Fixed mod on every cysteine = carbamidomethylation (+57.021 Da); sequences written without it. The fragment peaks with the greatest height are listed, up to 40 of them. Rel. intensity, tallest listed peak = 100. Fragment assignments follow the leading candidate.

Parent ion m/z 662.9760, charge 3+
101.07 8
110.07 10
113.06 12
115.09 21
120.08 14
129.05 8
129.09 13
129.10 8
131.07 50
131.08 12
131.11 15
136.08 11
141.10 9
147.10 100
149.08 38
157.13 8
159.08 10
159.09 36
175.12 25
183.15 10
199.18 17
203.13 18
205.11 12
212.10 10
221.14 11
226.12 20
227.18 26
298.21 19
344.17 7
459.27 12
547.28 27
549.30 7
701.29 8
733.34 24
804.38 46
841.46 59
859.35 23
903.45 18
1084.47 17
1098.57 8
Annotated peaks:
  101.07 imm Q
  110.07 imm H
  120.08 imm F
  131.08 a2
  159.08 b2
  159.09 imm W
  175.12 y1
  212.10 b3-H2O
  344.17 y2-NH3
  547.28 y3
  733.34 y5
  804.38 y6
  859.35 b8
  903.45 y7
  1084.47 b10
Proposed sequence: GTAETHFDPQVAADWWR - 90%
Calculated monoisotopic mass: 1985.9020 Da | Intensity explained: 36% | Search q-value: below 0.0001 | From protein: 1,3-beta-glucan synthase (CHLRE_13g574900v5, A0A2K3CZX6) | Precursor neutral mass: 1985.906 Da

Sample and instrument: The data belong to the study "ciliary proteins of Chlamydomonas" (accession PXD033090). The sample was sourced from Chlamydomonas reinhardtii. Sample details: strain: 21gr (CC-1690, mt+); genotype: wild type; material: cilia. Proteins were digested with trypsin. Precursors were fragmented using HCD; instrument: Q Exactive HF.